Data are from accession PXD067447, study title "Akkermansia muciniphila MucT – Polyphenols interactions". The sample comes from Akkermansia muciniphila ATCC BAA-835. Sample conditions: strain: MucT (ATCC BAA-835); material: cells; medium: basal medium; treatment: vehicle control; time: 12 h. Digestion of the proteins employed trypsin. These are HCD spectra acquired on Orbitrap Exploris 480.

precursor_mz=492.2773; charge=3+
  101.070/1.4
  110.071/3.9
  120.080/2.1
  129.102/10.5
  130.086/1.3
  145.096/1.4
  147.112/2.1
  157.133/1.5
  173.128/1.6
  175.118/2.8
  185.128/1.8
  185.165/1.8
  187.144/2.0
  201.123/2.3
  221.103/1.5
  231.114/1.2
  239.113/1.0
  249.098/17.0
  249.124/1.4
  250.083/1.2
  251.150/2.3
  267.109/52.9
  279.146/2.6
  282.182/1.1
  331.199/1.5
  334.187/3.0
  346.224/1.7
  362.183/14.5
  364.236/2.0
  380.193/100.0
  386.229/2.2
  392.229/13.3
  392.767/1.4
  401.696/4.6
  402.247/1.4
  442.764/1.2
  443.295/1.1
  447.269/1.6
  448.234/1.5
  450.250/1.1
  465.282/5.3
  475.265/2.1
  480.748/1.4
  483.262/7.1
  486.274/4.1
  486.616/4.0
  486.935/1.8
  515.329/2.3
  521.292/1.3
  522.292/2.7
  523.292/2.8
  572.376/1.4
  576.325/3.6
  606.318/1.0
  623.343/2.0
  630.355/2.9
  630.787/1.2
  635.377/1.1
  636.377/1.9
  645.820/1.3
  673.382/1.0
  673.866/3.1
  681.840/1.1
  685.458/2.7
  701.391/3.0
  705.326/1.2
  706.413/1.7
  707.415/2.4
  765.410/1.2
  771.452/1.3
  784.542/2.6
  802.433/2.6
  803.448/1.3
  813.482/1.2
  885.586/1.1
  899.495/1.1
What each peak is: 175.118 y1; 402.247 y3; 515.329 y4; 630.355 y5; 701.391 y6; 802.433 y7; 899.495 y8; 450.250 y8++; 448.234 b4; 576.325 b5; 673.382 b6; 480.748 b9++; 486.274 prec-H2O+++; 101.070 imm Q; 120.080 imm F
Peptide: GRFSKPTADLVQR - 0.90
Mods: none; Formula: C64H107N21O19; Calculated monoisotopic mass: 1473.8052 Da; Mass error: +3.3 ppm; Explained intensity: 9%; Backbone bonds with an ion: 8 of 12; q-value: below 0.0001; Observed mass: 1473.810 Da; Order not shown by the fragments: G1-S4, V11-Q12